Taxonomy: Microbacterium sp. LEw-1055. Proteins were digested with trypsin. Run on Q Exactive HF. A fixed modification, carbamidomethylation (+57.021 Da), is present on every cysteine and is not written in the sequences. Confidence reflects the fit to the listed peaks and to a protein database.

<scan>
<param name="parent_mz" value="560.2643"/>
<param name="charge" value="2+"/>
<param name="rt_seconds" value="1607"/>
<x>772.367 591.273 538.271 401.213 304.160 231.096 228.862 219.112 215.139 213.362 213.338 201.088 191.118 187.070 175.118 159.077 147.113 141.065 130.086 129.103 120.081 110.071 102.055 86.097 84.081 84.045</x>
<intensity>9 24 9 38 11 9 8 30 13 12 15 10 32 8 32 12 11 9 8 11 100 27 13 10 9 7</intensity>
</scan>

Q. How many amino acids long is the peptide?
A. It has 9 residues.

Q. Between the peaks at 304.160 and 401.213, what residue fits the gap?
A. The peaks are 97.053 apart, matching proline (P) with residue mass 97.053.

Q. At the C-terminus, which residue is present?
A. The residue is arginine (R).

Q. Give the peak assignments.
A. y(1) +R 175.12, y(2) +E 304.16, y(3) +P 401.21, y(4) +H 538.27, y(6) +YA 772.37, b(2) +FA 219.11, a(2) 191.12, internal AE 201.09, imm. E-H2O 84.05, imm. E 102.06, imm. H 110.07, imm. F 120.08

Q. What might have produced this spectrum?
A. FAEYAHPER [0.99]

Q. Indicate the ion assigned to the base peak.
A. The signal at m/z 120.081 is annotated imm. F: the immonium ion of phenylalanine.